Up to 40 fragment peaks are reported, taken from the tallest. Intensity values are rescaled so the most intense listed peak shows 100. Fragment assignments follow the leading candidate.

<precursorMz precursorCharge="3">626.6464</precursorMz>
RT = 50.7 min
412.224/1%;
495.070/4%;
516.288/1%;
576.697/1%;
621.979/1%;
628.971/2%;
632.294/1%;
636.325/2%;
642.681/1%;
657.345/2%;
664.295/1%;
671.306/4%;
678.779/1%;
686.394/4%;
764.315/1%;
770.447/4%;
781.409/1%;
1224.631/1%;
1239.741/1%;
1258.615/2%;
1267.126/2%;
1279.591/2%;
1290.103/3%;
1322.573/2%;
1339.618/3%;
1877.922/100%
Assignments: y8²⁺ = 412.224, y5 = 516.288, b12²⁺ = 632.294, y7 = 686.394, y15²⁺ = 781.409, precursor = 1877.922
Proposed sequence: NMAHLC[+57.0215]IAGSHAVNGVAR (90%)
PTMs: carbamidomethylation on C6; Chemical formula: C77H128N28O23S2; Monoisotopic mass: 1876.9149 Da; Precursor mass error: +1.3 ppm; Intensity explained: 73%; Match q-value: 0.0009; From protein: Glycogen phosphorylase, muscle form (PYGM, P00489); Protein positions: 441-458; Taxon: Oryctolagus cuniculus; Measured neutral mass: 1876.917 Da

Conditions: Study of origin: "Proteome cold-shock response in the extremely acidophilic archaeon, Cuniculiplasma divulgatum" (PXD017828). Sample species: Cuniculiplasma divulgatum. Sample conditions: strain: S5 (JCM 30642T); material: cells; medium: modified DSMZ medium 88. Digestion protease: trypsin.